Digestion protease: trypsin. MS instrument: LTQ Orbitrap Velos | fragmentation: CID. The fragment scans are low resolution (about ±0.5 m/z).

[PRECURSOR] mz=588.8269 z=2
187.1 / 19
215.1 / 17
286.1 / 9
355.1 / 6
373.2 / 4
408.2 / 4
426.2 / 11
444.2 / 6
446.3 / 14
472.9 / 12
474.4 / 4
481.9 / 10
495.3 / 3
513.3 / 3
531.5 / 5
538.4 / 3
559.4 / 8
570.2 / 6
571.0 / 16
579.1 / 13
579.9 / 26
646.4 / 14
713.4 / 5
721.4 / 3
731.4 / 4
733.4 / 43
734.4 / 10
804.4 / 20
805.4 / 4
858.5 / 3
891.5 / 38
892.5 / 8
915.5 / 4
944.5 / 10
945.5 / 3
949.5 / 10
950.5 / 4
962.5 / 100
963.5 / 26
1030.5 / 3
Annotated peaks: 962.5 -> y10 | 733.4 -> y7 | 891.5 -> y9 | 963.5 -> y10 isotope | 579.9 -> precursor-H2O(2+) | 804.4 -> y8 | 187.1 -> a2 | 215.1 -> b2 | 446.3 -> y4 | 646.4 -> y6 | 472.9 -> y10-H2O(2+) | 426.2 -> b5-H2O | 481.9 -> y10(2+) | 944.5 -> y10-H2O | 734.4 -> y7 isotope | 286.1 -> b3 | 559.4 -> y5 | 892.5 -> y9 isotope | 444.2 -> b5 | 355.1 -> b4-H2O | 713.4 -> b8-H2O | 373.2 -> b4 | 805.4 -> y8 isotope | 731.4 -> b8 | 513.3 -> b6-H2O | 1030.5 -> b11 | 538.4 -> y11(2+)
Best match: TLASASSLGLEK
Posterior probability: 99%
Elemental formula: C50H89N13O19 | Calculated monoisotopic mass: 1175.6398 Da | Share of listed intensity explained: 85% | Observed mass: 1175.639 Da